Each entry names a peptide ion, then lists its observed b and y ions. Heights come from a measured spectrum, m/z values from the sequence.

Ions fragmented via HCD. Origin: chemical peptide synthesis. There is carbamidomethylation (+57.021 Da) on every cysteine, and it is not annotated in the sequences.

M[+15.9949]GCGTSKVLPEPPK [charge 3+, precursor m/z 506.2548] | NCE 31
147.113:7 = y1
171.113:1 = y3++
205.064:4 = b2
244.166:14 = y2
284.160:17 = y5++
340.703:3 = y6++
341.218:100 = y3
365.095:4 = b3
369.649:4 = b7++
419.183:4 = b8++
454.284:1 = y8++
470.261:4 = y4
475.725:2 = b9++
497.800:1 = y9++
523.164:2 = b5
524.252:1 = b10++
567.314:54 = y5
576.835:7 = y11++
610.196:2 = b6
656.850:5 = y12++
680.398:17 = y6
685.361:12 = y13++
738.291:6 = b7
779.466:8 = y7
837.359:8 = b8
907.561:1 = y8
950.443:3 = b9
994.593:1 = y9

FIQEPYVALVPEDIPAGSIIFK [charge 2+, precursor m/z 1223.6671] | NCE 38
147.113:9 = y1
261.160:36 = b2
294.181:24 = y2
389.218:47 = b3
407.265:22 = y3
518.261:19 = b4
520.349:12 = y4
607.381:9 = y5
664.403:21 = y6
735.440:4 = y7
778.377:2 = b6
832.493:100 = y8
877.445:3 = b7
945.577:20 = y9
948.483:4 = b8
1060.604:5 = y10
1189.646:2 = y11
1286.699:48 = y12
1385.767:8 = y13
1498.852:4 = y14
1569.889:4 = y15
1668.957:1 = y16
1929.073:1 = y18

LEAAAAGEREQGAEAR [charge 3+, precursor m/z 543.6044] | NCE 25
175.119:1 = y1
243.134:30 = b2
246.156:2 = y2
314.171:10 = b3
385.208:4 = b4
435.227:1 = b9++
456.245:3 = b5
458.733:1 = y8++
503.257:1 = y5
523.255:1 = y9++
527.282:2 = b6
551.765:17 = y10++
587.284:23 = y11++
622.803:31 = y12++
631.316:1 = y6
658.321:26 = y13++
692.329:1 = b14++
693.840:100 = y14++
758.361:17 = y15++

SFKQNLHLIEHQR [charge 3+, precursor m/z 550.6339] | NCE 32
175.119:41 = y1
220.622:4 = y3++
235.108:14 = b2
303.178:10 = y2
398.227:5 = y6++
428.227:29 = b7++
440.236:29 = y3
466.757:24 = y7++
484.769:13 = b8++
491.261:5 = b4
523.299:8 = y8++
541.311:18 = b9++
569.279:52 = y4
580.320:17 = y9++
605.304:7 = b5
644.349:36 = y10++
682.363:85 = y5
708.397:100 = y11++
718.388:15 = b6
795.447:65 = y6
855.447:8 = b7
932.506:24 = y7
1045.590:5 = y8
1159.633:7 = y9

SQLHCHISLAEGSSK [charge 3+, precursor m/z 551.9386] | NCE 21
147.113:3 = y1
216.098:34 = b2
329.182:8 = b3
378.198:10 = y4
382.169:32 = b6++
438.711:90 = b7++
446.243:15 = y9++
466.241:6 = b4
482.227:36 = b8++
507.241:13 = y5
538.769:17 = b9++
574.287:14 = b10++
578.278:34 = y6
594.788:22 = y11++
638.809:17 = b11++
663.317:42 = y12++
691.362:26 = y7
710.836:3 = b13++
719.859:85 = y13++
763.330:43 = b6
778.394:100 = y8
891.478:9 = y9

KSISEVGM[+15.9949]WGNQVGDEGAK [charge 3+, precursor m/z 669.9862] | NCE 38
147.113:23 = y1
216.134:5 = b2
218.150:12 = y2
275.171:38 = y3
329.218:8 = b3
351.195:3 = b7++
404.214:52 = y4
416.250:3 = b4
519.241:12 = y5
545.293:21 = b5
576.262:100 = y6
644.361:15 = b6
667.314:3 = b12++
675.331:52 = y7
701.383:25 = b7
803.389:7 = y8
848.418:22 = b8
917.432:14 = y9
974.454:18 = y10
1160.533:5 = y11
1205.562:2 = b11

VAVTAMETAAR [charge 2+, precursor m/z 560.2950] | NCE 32
171.113:67 = b2
175.119:8 = y1
246.156:4 = y2
270.181:16 = b3
317.193:4 = y3
339.666:1 = y6++
371.229:6 = b4
418.241:16 = y4
425.708:2 = y8++
442.266:3 = b5
475.242:2 = y9++
547.283:27 = y5
678.324:56 = y6
749.361:60 = y7
850.409:100 = y8
949.477:35 = y9
1020.514:15 = y10

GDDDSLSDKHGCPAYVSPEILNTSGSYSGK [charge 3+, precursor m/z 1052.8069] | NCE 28
147.113:5 = y1
173.056:13 = b2
204.134:13 = y2
288.083:15 = b3
291.166:26 = y3
403.110:18 = b4
454.230:14 = y4
490.142:26 = b5
541.262:9 = y5
598.283:29 = y6
603.226:14 = b6
644.249:28 = b12++
676.838:38 = y13++
685.315:41 = y7
690.258:3 = b7
692.775:7 = b13++
720.354:7 = y14++
728.294:46 = b14++
786.363:44 = y8
809.826:51 = b15++
859.360:33 = b16++
900.406:73 = y9
902.876:30 = b17++
935.465:5 = y18++
1013.490:74 = y10
1015.480:8 = y19++
1015.923:17 = b19++
1043.991:13 = y20++
1072.465:9 = b20++
1126.574:32 = y11
1176.568:4 = y22++
1234.082:5 = y23++
1255.616:16 = y12
1277.598:6 = y24++
1287.491:24 = b12
1352.669:100 = y13
1439.701:65 = y14
1455.580:11 = b14
1538.770:19 = y15
1618.644:9 = b15
1717.712:9 = b16
1804.744:7 = b17

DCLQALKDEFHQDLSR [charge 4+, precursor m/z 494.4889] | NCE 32
175.119:13 = y1
262.151:14 = y2
276.065:53 = b2
309.664:6 = y5++
375.235:40 = y3
378.193:42 = y6++
389.149:6 = b3
425.542:13 = y10+++
451.728:35 = y7++
453.212:2 = b11+++
463.237:22 = y11+++
486.916:45 = y12+++
490.262:52 = y4
516.249:17 = y8++
529.602:36 = y13+++
567.297:77 = y14+++
573.762:62 = y9++
588.245:3 = b5
618.321:92 = y5
620.640:12 = y15+++
637.810:91 = y10++
694.352:43 = y11++
729.870:100 = y12++
755.379:37 = y6
793.900:12 = y13++
902.448:15 = y7
1031.490:10 = y8
1146.517:18 = y9
1274.612:5 = y10

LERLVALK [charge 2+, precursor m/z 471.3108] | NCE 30
147.113:70 = y1
243.134:2 = b2
256.663:1 = b4++
260.197:21 = y2
306.197:3 = b5++
331.234:11 = y3
341.716:5 = b6++
350.247:7 = y6++
398.258:1 = b7++
399.235:6 = b3
414.769:2 = y7++
430.302:2 = y4
512.319:5 = b4
543.386:2 = y5
611.388:20 = b5
682.425:100 = b6
699.488:2 = y6
795.509:72 = b7
828.530:3 = y7

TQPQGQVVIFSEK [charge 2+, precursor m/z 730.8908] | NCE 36
147.113:23 = y1
230.114:67 = b2
276.155:12 = y2
327.166:2 = b3
361.708:1 = y6++
363.187:43 = y3
510.256:100 = y4
567.811:1 = y10++
616.338:35 = y11++
623.340:59 = y5
640.305:1 = b6
722.408:62 = y6
739.373:1 = b7
821.477:24 = y7
949.535:7 = y8
1006.557:62 = y9
1134.615:15 = y10
1231.668:42 = y11

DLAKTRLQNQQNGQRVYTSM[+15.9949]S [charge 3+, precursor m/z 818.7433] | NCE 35
106.050:14 = y1
229.118:100 = b2
253.085:54 = y2
300.155:13 = b3
340.117:22 = y3
343.203:8 = b6++
441.165:8 = y4
463.775:7 = b8++
520.796:17 = b9++
584.825:16 = b10++
648.855:12 = b11++
685.399:9 = b6
705.876:10 = b12++
734.387:7 = b13++
876.467:33 = b15++
926.001:9 = b16++
926.542:19 = b8
1007.532:25 = b17++
1013.990:17 = y17++
1040.585:21 = b9
1058.056:16 = b18++
1078.037:13 = y18++
1101.572:20 = b19++
1113.556:15 = y19++
1158.521:14 = y10